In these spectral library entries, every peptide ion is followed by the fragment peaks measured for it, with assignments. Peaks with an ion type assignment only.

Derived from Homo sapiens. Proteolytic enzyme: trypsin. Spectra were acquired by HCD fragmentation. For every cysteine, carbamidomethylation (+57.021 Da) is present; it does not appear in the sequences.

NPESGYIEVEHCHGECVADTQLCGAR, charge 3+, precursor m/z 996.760
mz:110.071; rel:13; assignment:imm(H) | mz:136.076; rel:16; assignment:imm(Y) | mz:175.119; rel:24; assignment:y1 | mz:184.108; rel:24; assignment:a2 | mz:195.077; rel:35; assignment:b2-NH3 | mz:199.108; rel:21; assignment:internal PE-CO | mz:212.103; rel:80; assignment:b2 | mz:227.102; rel:24; assignment:internal PE | mz:298.097; rel:17; assignment:internal HC | mz:303.177; rel:16; assignment:y3 |
mz:308.124; rel:17; assignment:internal SGY | mz:314.134; rel:22; assignment:internal PES | mz:323.134; rel:21; assignment:b3-H2O | mz:324.118; rel:63; assignment:b3-NH3 | mz:341.145; rel:48; assignment:b3 | mz:411.150; rel:18; assignment:b4-NH3 | mz:428.175; rel:16; assignment:b4 | mz:463.208; rel:19; assignment:y4 | mz:467.186; rel:15; assignment:b5-H2O | mz:468.171; rel:34; assignment:b5-NH3 |
mz:534.216; rel:14; assignment:internal PESGY | mz:576.291; rel:16; assignment:y5 | mz:620.268; rel:17; assignment:a6 | mz:648.258; rel:16; assignment:b6 | mz:704.346; rel:13; assignment:y6 | mz:787.344; rel:17; assignment:y14²⁺ | mz:805.398; rel:100; assignment:y7 | mz:867.360; rel:21; assignment:y15²⁺ | mz:920.423; rel:37; assignment:y8 | mz:935.892; rel:51; assignment:y16²⁺ |
mz:991.470; rel:42; assignment:y9 | mz:991.894; rel:14; assignment:y17-NH3²⁺ | mz:1049.945; rel:42; assignment:y18²⁺ | mz:1090.530; rel:18; assignment:y10 | mz:1105.464; rel:21; assignment:y19-H2O²⁺ | mz:1114.467; rel:58; assignment:y19²⁺ | mz:1171.006; rel:66; assignment:y20²⁺ | mz:1250.561; rel:30; assignment:y11 | mz:1252.544; rel:29; assignment:y21²⁺ | mz:1281.050; rel:48; assignment:y22²⁺ |
mz:1316.057; rel:25; assignment:y23-NH3²⁺ | mz:1324.568; rel:97; assignment:y23²⁺ | mz:1379.607; rel:19; assignment:y12 | mz:1380.586; rel:28; assignment:y24-NH3²⁺ | mz:1389.088; rel:32; assignment:y24²⁺ | mz:1436.624; rel:78; assignment:y13 | mz:1573.681; rel:46; assignment:y14 | mz:1733.704; rel:22; assignment:y15
Confidence: 99%

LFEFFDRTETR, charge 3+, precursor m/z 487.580
mz:112.088; rel:1; assignment:imm(R-NH3) | mz:120.081; rel:58; assignment:imm(F) | mz:158.092; rel:2; assignment:y1-NH3 | mz:175.120; rel:10; assignment:y1 | mz:233.165; rel:51; assignment:a2 | mz:249.124; rel:11; assignment:internal FE-CO | mz:259.140; rel:2; assignment:y2-NH3 | mz:261.160; rel:11; assignment:b2 | mz:276.167; rel:39; assignment:y2 | mz:277.119; rel:8; assignment:internal FE |
mz:331.683; rel:21; assignment:y5²⁺ | mz:387.198; rel:2; assignment:y3-H2O | mz:389.197; rel:2; assignment:y6²⁺ | mz:405.209; rel:1; assignment:y3 | mz:454.218; rel:2; assignment:y7-NH3²⁺ | mz:462.732; rel:6; assignment:y7²⁺ | mz:506.256; rel:5; assignment:y4 | mz:527.753; rel:2; assignment:y8-NH3²⁺ | mz:536.266; rel:35; assignment:y8²⁺ | mz:591.782; rel:20; assignment:y9-H2O²⁺ |
mz:600.788; rel:100; assignment:y9²⁺ | mz:645.330; rel:2; assignment:y5-NH3 | mz:665.322; rel:1; assignment:y10-H2O²⁺ | mz:665.815; rel:2; assignment:y10-NH3²⁺ | mz:674.322; rel:65; assignment:y10²⁺ | mz:760.360; rel:6; assignment:y6-NH3 | mz:907.422; rel:7; assignment:y7-NH3 | mz:1054.491; rel:3; assignment:y8-NH3
Confidence: 99%

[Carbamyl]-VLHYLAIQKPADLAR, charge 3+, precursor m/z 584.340
mz:136.076; rel:31; assignment:imm(Y) | mz:141.102; rel:3; assignment:internal PA-CO | mz:143.081; rel:11; assignment:b1 | mz:157.133; rel:9; assignment:internal LA-CO | mz:158.092; rel:4; assignment:y1-NH3 | mz:169.097; rel:3; assignment:internal PA | mz:175.119; rel:35; assignment:y1 | mz:185.128; rel:4; assignment:internal LA | mz:226.155; rel:10; assignment:internal KP | mz:251.150; rel:8; assignment:internal LH |
mz:273.135; rel:4; assignment:internal HY-CO | mz:284.126; rel:9; assignment:internal PAD | mz:301.131; rel:11; assignment:internal HY | mz:321.682; rel:15; assignment:y6²⁺ | mz:348.192; rel:8; assignment:internal YLA | mz:359.239; rel:19; assignment:y3 | mz:393.224; rel:20; assignment:b3 | mz:397.208; rel:3; assignment:internal PADL | mz:414.215; rel:10; assignment:internal LHY | mz:474.269; rel:4; assignment:y4 |
mz:545.305; rel:11; assignment:y5 | mz:556.286; rel:18; assignment:b4 | mz:642.358; rel:100; assignment:y6 | mz:669.370; rel:21; assignment:b5 | mz:740.410; rel:27; assignment:b6 | mz:770.453; rel:13; assignment:y7 | mz:898.514; rel:9; assignment:y8 | mz:1082.626; rel:4; assignment:y10
Confidence: 99%